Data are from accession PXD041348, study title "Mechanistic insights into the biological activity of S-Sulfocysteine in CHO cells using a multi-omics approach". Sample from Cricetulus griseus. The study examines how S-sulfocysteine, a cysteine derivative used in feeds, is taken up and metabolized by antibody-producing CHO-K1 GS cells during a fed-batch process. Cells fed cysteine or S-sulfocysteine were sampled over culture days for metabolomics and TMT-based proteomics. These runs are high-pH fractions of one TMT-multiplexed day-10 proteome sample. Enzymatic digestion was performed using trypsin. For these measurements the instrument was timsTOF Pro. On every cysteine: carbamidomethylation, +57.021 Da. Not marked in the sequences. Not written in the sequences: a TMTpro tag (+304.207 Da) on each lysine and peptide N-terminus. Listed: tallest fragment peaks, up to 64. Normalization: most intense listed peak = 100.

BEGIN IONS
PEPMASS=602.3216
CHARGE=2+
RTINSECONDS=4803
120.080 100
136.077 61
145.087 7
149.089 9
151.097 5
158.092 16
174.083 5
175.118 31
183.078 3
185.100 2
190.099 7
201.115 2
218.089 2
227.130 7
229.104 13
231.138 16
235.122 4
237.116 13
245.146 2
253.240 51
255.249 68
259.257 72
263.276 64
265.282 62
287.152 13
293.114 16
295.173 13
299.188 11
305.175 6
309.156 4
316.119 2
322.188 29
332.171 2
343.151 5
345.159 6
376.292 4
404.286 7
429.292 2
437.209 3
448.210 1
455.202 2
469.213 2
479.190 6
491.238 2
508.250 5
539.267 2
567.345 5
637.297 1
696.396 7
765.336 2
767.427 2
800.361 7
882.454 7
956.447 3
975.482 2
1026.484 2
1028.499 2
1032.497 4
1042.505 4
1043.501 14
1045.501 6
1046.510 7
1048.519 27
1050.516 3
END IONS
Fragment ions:
ion	m/z
y1 +R	175.12
y2 +F	322.19
y3 +D	437.21
y4 +A	508.25
y5 +E	637.30
y6 +Y	800.36
b1 +V	404.29
b2 +Y	567.35
b3 +E	696.40
b4 +A	767.43
b5 +D	882.45
y1-NH3	158.09
a1	376.29
imm. F	120.08
imm. Y	136.08
Proposed peptide: VYEADFR
Confidence: high, 99%
Next best: none
Modified residues: only the fixed ones | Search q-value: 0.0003 | Order not shown by the fragments: none